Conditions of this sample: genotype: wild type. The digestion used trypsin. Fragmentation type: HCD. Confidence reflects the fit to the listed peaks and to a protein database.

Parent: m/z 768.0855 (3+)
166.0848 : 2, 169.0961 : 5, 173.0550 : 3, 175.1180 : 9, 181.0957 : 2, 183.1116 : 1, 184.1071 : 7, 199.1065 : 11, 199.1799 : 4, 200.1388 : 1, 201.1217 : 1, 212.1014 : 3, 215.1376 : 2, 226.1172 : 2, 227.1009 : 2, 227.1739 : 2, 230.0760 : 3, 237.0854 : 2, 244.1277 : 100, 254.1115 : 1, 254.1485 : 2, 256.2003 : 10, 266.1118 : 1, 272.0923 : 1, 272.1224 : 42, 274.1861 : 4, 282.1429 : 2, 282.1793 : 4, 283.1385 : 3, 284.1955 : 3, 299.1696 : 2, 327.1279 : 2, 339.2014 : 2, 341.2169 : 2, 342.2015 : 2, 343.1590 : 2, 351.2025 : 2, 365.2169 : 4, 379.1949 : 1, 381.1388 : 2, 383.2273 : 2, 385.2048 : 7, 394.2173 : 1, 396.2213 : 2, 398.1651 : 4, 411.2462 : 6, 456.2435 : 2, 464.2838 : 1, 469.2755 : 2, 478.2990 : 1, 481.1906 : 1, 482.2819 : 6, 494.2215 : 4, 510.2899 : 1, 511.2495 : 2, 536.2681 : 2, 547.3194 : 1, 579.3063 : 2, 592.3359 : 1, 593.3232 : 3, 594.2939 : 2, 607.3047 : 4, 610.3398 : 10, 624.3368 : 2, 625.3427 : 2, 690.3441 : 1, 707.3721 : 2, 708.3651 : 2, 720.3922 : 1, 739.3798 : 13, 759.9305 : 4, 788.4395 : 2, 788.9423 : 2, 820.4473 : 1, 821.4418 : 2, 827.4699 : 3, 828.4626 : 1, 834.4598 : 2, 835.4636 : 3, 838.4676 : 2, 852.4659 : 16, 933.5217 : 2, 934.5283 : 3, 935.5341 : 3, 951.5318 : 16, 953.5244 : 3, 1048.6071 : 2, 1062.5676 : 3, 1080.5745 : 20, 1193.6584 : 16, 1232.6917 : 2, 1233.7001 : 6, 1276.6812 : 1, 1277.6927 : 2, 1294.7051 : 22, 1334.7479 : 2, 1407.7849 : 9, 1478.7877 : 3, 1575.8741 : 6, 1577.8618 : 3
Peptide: [Carbamidomethyl]-DVILDNPALTLEVLEQAHVR
ID confidence: strong, 90%
Calculated mass: 2301.2329 Da
Cleavages seen: 16 of 19
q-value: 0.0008
Neutral mass: 2301.235 Da
Stretches of unproven order: L4-N6, P7-A8
Ions assigned: 244.1277 -> a2 | 272.1224 -> b2 | 1294.7051 -> y11 | 1080.5745 -> y9 | 1193.6584 -> y10 | 951.5318 -> y8 | 852.4659 -> y7 | 739.3798 -> y6 | 610.3398 -> y5 | 1407.7849 -> y12 | 175.1180 -> y1 | 385.2048 -> b3 | 184.1071 -> internal NP-CO | 482.2819 -> y4 | 1575.8741 -> y14 | 411.2462 -> y3 | 169.0961 -> internal PA | 282.1793 -> internal PAL | 398.1651 -> internal DNPA | 199.1799 -> internal IL-CO | 274.1861 -> y2 | 212.1014 -> internal NP | 173.0550 -> b1 | 230.0760 -> internal DN | 1062.5676 -> y9-H2O | 283.1385 -> internal NPA | 215.1376 -> internal LT | 933.5217 -> y8-H2O | 327.1279 -> internal DNP | 396.2213 -> internal NPAL | 227.1739 -> internal IL | 788.9423 -> y14^2+i | 383.2273 -> internal PALT | 834.4598 -> y7-H2O | 342.2015 -> internal ILD | 788.4395 -> y14^2 | 343.1590 -> internal LDN | 456.2435 -> internal ILDN | 254.1115 -> b2-H2O | 394.2173 -> y3-NH3